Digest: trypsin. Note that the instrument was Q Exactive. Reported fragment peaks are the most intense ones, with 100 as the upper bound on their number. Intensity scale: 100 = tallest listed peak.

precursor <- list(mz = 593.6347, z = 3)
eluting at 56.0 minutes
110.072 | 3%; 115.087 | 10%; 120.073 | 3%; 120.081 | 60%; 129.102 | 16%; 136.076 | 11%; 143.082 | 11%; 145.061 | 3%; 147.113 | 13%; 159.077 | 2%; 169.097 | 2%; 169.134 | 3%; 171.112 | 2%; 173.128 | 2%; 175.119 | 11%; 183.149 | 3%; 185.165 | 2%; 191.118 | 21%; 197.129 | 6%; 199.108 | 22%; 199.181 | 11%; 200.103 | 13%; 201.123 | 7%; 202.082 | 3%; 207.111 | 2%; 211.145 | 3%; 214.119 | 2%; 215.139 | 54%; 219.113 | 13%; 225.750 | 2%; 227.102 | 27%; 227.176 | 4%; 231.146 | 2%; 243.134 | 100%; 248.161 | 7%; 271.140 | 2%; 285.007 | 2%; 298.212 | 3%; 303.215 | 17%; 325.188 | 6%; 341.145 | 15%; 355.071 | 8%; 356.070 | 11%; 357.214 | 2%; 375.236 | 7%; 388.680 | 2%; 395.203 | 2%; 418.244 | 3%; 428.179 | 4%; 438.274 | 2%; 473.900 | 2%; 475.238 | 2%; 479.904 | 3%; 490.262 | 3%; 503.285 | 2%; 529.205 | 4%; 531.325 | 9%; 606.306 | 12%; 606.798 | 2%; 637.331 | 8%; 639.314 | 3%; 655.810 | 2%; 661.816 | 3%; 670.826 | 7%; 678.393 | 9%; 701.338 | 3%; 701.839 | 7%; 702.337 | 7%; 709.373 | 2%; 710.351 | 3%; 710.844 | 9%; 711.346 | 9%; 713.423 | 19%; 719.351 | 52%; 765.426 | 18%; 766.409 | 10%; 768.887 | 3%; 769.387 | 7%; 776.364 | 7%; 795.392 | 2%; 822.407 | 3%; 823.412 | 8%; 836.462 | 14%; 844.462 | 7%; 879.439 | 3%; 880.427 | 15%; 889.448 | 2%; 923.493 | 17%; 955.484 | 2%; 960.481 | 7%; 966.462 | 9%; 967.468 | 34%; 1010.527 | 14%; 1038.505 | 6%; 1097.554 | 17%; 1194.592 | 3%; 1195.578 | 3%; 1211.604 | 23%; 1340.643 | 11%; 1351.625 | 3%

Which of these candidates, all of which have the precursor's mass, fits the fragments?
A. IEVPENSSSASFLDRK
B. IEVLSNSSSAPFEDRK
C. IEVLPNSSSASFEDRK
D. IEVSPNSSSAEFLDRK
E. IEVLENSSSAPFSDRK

Option A. Matched b and y ions: 17 for A, 7 for B, 6 for C, 8 for D and 7 for E.

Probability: 0.99
Fragment assignments: b2 at 243.134; immonium F at 120.081; a2 at 215.139; y13²⁺ at 719.351; int. PE at 227.102; y11 at 1211.604; int. PE-CO at 199.108; y6 at 765.426; y8 at 923.493; y10 at 1097.554; y2 at 303.215; y1-H2O at 129.102; int. PEN at 341.145; y7 at 836.462; y9 at 1010.527; y1 at 147.113; y11²⁺ at 606.306; y12 at 1340.643; y4 at 531.325; y5 at 678.393; y13-NH3²⁺ 13C at 711.346; y13-NH3²⁺ at 710.844; y12²⁺ at 670.826; int. VP at 197.129; int. PENS at 428.179; int. VP-CO at 169.134; y12-H2O²⁺ at 661.816; y13³⁺ at 479.904; int. NS at 202.082; y14²⁺ at 768.887; y3 at 418.244; y13-H2O²⁺ at 710.351; int. SA at 159.077
Probable co-eluting peptide: AAAQMPINLEK, charge 2, m/z 593.32; its peaks: b2 at 143.082; b3 at 214.119; y4 at 503.285; y6 at 713.423; y7 at 844.462